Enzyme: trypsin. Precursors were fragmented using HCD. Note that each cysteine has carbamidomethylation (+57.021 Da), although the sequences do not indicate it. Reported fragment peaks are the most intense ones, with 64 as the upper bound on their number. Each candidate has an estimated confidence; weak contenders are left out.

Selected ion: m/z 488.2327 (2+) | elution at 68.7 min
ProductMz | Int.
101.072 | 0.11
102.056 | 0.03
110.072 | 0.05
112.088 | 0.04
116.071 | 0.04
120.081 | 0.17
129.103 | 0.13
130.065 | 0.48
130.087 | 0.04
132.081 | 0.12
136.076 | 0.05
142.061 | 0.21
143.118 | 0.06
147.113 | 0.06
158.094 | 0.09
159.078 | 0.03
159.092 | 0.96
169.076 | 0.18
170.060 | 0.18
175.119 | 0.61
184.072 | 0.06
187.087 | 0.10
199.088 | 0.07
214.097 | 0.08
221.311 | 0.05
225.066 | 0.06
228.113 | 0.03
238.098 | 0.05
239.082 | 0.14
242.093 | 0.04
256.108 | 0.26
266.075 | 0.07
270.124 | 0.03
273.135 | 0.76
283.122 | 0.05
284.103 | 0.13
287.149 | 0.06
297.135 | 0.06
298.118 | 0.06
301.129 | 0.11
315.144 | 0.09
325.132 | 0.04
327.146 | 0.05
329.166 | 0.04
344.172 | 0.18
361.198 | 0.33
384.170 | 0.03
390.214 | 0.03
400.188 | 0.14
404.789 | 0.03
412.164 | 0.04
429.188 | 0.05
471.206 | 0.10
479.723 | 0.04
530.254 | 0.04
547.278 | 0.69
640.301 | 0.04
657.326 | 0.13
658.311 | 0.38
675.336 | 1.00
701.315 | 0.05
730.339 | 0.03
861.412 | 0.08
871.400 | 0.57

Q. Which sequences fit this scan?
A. NWQWWR (99%)

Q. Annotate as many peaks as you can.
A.
* 101.072 = imm. Q
* 112.088 = imm. R-17
* 158.094 = y1-17
* 159.092 = imm. W
* 175.119 = y1
* 273.135 = a2
* 283.122 = b2-18
* 284.103 = b2-17
* 287.149 = WQ-28 internal
* 301.129 = b2
* 315.144 = WQ internal
* 344.172 = y2-17
* 361.198 = y2
* 412.164 = b3-17
* 429.188 = b3
* 479.723 = parent-17^2
* 530.254 = y3-17
* 547.278 = y3
* 657.326 = y4-18
* 658.311 = y4-17
* 675.336 = y4
* 861.412 = y5